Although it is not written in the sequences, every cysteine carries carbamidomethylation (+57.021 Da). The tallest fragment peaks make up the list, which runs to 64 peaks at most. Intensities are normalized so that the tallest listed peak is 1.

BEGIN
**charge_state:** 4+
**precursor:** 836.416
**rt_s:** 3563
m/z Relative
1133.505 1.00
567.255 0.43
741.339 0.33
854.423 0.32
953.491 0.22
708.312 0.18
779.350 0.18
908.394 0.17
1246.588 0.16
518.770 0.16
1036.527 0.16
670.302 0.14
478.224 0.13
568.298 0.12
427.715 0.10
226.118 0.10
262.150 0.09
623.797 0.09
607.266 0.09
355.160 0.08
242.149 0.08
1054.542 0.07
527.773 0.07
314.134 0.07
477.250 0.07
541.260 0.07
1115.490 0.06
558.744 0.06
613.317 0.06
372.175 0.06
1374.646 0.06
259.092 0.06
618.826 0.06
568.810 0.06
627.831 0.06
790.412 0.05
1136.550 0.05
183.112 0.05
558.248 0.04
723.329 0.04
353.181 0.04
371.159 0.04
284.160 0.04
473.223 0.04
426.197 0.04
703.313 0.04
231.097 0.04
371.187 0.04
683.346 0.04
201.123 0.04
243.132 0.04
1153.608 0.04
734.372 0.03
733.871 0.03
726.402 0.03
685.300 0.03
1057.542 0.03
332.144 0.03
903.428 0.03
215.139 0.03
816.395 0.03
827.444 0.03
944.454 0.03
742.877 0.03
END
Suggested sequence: PASDGLEAIVTVTETLEELQLPQEATESESR
Conf.: 0.99
Theoretical neutral mass: 3341.6362 Da
Assigned peaks:
internal VT-18 183.112
internal VT 201.123
internal TL 215.139
internal PQ 226.118
internal TE 231.097
internal LQ 242.149
internal LE 243.132
internal EE 259.092
y2 262.150
internal TET-18 314.134
internal TET 332.144
internal PQE 355.160
b4 371.159
internal LEE 372.175
internal PQEA 426.197
internal ETLE 473.223
y4 478.224
b6 541.260
y10-18^2+ 558.248
y10-17^2+ 558.744
y10^2+ 567.255
y5 607.266
y11^2+ 623.797
b7 670.302
y6 708.312
b8-18 723.329
b8 741.339
y7 779.350
b9 854.423
y8 908.394
b10 953.491
b11-18 1036.527
b11 1054.542
y10-18 1115.490
y10 1133.505
y20-17^2+ 1136.550
b12 1153.608
y11 1246.588
y12 1374.646

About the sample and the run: Origin (species): Homo sapiens. Peptides were fragmented with HCD.